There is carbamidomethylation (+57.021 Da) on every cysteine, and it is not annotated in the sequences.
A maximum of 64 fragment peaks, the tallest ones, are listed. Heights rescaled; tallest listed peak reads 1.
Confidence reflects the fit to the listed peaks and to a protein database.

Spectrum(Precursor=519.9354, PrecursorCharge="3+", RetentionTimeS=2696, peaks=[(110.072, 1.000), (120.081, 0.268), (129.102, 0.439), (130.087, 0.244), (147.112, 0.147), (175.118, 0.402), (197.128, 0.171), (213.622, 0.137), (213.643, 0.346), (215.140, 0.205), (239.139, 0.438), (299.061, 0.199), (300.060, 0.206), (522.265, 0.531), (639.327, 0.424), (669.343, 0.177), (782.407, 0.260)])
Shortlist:
1. AARPQDHLFPSYR: 0.90
Modified residues: none | Monoisotopic mass: 1556.7848 Da | Matched intensity: 55% | Measured neutral mass: 1556.784 Da
Annotated peaks: 110.072 [Imm-H] | 522.265 [y(4)] | 639.327 [b(6)] | 175.118 [y(1)] | 120.081 [Imm-F] | 782.407 [y(6)] | 669.343 [y(5)]

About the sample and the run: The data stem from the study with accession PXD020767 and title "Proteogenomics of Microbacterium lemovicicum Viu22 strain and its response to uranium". Sampled organism(s): Microbacterium sp. LEw-1055. The sample: strain: Viu22. Digestion was done with trypsin. The mass spectrometer used for acquisition was Q Exactive HF.